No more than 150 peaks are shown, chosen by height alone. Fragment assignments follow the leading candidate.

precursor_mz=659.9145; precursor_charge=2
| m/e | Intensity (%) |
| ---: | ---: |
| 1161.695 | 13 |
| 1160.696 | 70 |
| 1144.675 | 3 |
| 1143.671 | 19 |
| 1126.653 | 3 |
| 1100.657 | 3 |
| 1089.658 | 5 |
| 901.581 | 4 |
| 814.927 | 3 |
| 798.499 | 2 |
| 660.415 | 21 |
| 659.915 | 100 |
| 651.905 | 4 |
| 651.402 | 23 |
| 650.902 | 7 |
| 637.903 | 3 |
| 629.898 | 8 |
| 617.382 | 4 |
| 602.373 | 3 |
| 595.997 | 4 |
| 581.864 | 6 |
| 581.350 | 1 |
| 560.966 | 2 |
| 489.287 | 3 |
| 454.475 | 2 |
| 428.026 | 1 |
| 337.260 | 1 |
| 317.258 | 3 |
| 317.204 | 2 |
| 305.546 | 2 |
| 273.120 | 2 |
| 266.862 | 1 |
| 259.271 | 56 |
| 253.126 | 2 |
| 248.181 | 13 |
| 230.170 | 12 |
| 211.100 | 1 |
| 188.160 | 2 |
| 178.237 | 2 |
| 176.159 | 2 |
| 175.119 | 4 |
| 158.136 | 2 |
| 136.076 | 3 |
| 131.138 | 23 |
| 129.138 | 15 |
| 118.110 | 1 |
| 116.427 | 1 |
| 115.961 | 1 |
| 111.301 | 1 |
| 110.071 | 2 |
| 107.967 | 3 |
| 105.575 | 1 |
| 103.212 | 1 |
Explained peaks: 175.119 y1, 901.581 y6, 317.204 b1, 489.287 b3, 602.373 b4, 651.402 parent-NH3++, 659.915 parent++, 230.170 intact tag, 129.138 reporter, 131.138 reporter, 651.905 parent-NH3++ iso1, 660.415 parent++ iso1
Sequence: [TMT6plex]-STALANK[TMT6plex]R (0.98)
Mods: a TMT 6/10/11-plex tag on the N-terminus and a TMT 6/10/11-plex tag on K7
Formula: C51[13C]8H105N15[15N]2O16
Precursor error: +0.8 ppm
Measured neutral mass: 1317.814 Da
Order taken from the database: A5-K7

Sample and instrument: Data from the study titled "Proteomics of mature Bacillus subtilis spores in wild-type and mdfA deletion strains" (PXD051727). Origin (species): Bacillus subtilis PY79. Sample details: strain: PY79; material: mature spores; extract: high pH reversed-phase peptide fraction; fraction: 7. The proteins underwent trypsin digestion. Acquisition was done on Orbitrap Fusion.